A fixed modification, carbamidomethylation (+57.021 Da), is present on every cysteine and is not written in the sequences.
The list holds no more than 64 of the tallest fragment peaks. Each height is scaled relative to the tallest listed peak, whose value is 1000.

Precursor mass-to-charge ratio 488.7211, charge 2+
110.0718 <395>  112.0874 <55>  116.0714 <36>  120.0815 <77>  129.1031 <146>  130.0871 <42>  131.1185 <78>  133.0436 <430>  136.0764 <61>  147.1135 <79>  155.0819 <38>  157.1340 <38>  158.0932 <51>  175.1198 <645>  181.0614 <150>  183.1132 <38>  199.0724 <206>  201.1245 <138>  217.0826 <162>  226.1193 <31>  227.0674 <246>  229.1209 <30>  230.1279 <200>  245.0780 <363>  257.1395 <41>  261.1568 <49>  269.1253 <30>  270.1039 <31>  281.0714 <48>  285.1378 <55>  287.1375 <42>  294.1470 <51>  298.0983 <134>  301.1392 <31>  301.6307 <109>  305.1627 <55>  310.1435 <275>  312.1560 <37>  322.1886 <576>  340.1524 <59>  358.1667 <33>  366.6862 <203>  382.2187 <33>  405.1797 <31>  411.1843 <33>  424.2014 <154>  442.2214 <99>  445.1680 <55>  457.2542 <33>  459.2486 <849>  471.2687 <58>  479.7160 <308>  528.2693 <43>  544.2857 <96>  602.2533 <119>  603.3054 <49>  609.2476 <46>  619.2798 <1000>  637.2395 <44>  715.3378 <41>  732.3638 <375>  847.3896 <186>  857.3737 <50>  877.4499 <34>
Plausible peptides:
1. EDLCHFR (confidence 99%)
Formula: C41H61N13O13S
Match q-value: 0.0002
Protein: RB1-inducible coiled-coil protein 1 (RB1CC1, Q8TDY2)
Protein's organism: Homo sapiens
Measured neutral mass: 975.428 Da
Explained peaks: 110.0718: H immonium | 112.0874: R-NH3 immonium | 120.0815: F immonium | 133.0436: C(cam) immonium | 158.0932: y1-NH3+ | 175.1198: y1+ | 201.1245: int. DL-CO | 217.0826: a2+ | 227.0674: b2-H2O+ | 229.1209: int. DL | 245.0780: b2+ | 257.1395: int. HF-CO | 270.1039: int. CH-CO | 285.1378: int. HF | 298.0983: int. CH | 301.6307: y4-NH3++ | 305.1627: y2-NH3+ | 310.1435: y4++ | 322.1886: y2+ | 340.1524: b3-H2O+ | 358.1667: b3+ | 366.6862: y5++ | 411.1843: int. LCH | 424.2014: y6++ | 442.2214: y3-NH3+ | 445.1680: int. CHF | 459.2486: y3+ | 479.7160: precursor-H2O++ | 602.2533: y4-NH3+ | 619.2798: y4+ | 637.2395: b5-H2O+ | 715.3378: y5-NH3+ | 732.3638: y5+ | 847.3896: y6+

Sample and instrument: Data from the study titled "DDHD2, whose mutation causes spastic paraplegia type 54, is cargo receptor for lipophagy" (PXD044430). The sample was obtained from Homo sapiens. The study sought to define the protein interaction partners of DDHD2, whose mutation causes spastic paraplegia type 54. FLAG-tagged DDHD2 was transiently expressed in 293T cells treated with oleic acid, immunoprecipitated with anti-FLAG beads, and the co-purified proteins were identified by mass spectrometry. Sample details: strain: 293T; material: cell lysate; genotype: FLAG-DDHD2 overexpression; treatment: oleic acid; extract: anti-FLAG immunoprecipitation. Enzyme used for proteolysis: trypsin. Spectra from Orbitrap Fusion Lumos, fragmentation method HCD.